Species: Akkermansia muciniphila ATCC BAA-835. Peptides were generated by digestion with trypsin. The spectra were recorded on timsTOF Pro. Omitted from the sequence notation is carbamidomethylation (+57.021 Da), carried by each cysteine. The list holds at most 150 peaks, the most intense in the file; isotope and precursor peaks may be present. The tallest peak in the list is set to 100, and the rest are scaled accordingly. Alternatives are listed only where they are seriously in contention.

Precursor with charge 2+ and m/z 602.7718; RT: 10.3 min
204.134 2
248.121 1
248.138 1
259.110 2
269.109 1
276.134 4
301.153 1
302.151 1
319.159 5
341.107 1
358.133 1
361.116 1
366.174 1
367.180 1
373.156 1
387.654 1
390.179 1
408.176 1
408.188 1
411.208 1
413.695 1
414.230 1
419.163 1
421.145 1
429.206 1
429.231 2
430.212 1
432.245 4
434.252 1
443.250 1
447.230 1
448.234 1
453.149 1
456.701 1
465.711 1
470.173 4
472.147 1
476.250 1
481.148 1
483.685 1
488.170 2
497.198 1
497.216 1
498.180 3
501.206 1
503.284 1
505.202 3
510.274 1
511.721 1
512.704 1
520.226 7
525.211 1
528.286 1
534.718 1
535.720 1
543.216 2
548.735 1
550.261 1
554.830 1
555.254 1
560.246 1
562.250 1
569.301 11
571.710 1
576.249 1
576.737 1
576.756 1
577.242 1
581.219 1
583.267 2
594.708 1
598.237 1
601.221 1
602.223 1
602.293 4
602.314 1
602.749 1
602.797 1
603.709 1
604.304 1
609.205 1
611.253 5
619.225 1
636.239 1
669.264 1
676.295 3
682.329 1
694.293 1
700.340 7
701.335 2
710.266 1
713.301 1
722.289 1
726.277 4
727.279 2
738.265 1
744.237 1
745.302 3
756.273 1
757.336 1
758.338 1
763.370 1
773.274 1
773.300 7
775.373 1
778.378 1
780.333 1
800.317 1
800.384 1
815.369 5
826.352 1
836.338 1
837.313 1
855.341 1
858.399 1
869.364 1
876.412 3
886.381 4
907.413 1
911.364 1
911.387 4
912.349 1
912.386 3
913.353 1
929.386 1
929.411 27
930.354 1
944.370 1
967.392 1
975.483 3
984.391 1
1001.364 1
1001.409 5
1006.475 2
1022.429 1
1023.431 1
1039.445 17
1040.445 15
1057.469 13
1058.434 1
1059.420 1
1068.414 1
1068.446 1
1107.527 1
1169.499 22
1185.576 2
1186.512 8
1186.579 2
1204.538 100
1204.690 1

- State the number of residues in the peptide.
  10 residues in total.

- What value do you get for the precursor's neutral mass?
  The m/z less the proton mass (1.00728), all multiplied by 2, is 1203.529 Da.

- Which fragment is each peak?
  * 204.134 = y2+ +GK
* 319.159 = y3+ +D
* 432.245 = y4+ +I
* 569.301 = y5+ +H
* 700.340 = y6+ +M
* 815.369 = y7+ +D
* 408.188 = y7++
* 929.411 = y8+ +N
* 1057.469 = y9+ +Q
* 276.134 = b2+ +FQ
* 390.179 = b3+ +N
* 505.202 = b4+ +D
* 636.239 = b5+ +M
* 773.300 = b6+ +H
* 886.381 = b7+ +I
* 1001.409 = b8+ +D
* 501.206 = b8++
* 1058.434 = b9+ +G
* 301.153 = y3-H2O+
* 414.230 = y4-H2O+
* 682.329 = y6-H2O+
* 456.701 = y8-NH3++
* 259.110 = b2-NH3+
* 488.170 = b4-NH3+
* 756.273 = b6-NH3+
* 869.364 = b7-NH3+
* 984.391 = b8-NH3+
* 248.138 = a2+
* 745.302 = a6+
* 1204.538 = p+
* 358.133 = internal QND
* 361.116 = internal NDM
* 366.174 = internal HID
* 497.216 = internal DMHI

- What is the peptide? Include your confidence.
  FQNDMHIDGK
How sure: 0.99
Alternatives: none found